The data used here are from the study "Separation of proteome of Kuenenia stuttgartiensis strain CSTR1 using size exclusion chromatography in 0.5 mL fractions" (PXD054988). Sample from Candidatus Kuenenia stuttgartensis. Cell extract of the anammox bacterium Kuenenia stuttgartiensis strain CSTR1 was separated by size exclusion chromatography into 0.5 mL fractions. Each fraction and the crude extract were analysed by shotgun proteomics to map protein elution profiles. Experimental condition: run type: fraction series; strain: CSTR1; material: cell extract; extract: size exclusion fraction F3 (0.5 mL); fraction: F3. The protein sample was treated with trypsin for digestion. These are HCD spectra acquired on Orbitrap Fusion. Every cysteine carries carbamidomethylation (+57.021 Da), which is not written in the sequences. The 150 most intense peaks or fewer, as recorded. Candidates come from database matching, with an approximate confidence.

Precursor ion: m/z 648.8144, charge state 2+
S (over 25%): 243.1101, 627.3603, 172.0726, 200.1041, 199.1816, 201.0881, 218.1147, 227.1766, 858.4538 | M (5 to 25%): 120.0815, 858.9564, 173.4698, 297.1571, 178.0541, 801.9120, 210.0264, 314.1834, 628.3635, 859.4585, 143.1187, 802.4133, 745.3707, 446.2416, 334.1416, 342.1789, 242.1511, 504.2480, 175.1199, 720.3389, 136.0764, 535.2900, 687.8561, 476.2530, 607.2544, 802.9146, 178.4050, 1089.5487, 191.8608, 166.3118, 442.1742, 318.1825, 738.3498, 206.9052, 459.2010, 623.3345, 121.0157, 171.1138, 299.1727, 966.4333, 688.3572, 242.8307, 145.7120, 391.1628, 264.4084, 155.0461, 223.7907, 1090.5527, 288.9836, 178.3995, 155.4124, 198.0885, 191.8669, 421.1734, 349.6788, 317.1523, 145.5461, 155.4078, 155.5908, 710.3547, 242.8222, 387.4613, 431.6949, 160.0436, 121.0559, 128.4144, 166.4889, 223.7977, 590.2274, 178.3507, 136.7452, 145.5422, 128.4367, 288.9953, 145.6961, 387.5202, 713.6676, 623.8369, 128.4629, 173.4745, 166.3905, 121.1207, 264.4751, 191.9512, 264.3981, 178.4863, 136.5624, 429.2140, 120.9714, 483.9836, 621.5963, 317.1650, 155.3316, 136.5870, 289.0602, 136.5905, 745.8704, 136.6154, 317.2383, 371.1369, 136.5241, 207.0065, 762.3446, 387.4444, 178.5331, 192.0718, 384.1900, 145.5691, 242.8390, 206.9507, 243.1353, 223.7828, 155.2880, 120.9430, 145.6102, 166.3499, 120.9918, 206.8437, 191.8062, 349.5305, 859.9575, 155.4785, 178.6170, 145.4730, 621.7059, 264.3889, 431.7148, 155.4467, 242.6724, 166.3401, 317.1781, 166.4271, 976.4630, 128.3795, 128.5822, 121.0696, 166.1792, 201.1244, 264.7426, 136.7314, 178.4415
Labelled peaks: y2 +QA at 218.1147, y5 +FGL at 535.2900, b2 +GN at 172.0726, b3 +A at 243.1101, b4 +V at 342.1789, b5 +S at 429.2140, b8 +FGE at 762.3446, b10 +FG at 966.4333, y2-H2O at 200.1041, y2-NH3 at 201.0881, b2-NH3 at 155.0461, a4 at 314.1834, internal-GLQ at 299.1727, internal-FGL at 318.1825, internal-FGE at 334.1416, internal-GEFG at 391.1628, internal-SFGE at 421.1734, internal-FGLQ at 446.2416, immonium F at 120.0815
Sequence: GNAVSFGEFGLQA (secure, 99%)
Modified residues: none | Mass error: -0.3 ppm | Bonds covered: 7 of 12 | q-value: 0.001 | From protein: Large ribosomal subunit protein uL16 (rplP, A0A2C9CHS5) | Protein positions: 25-37 | Observed mass: 1295.614 Da | Stretches of unproven order: G1-N2, F6-E8, F9-G10, Q12-A13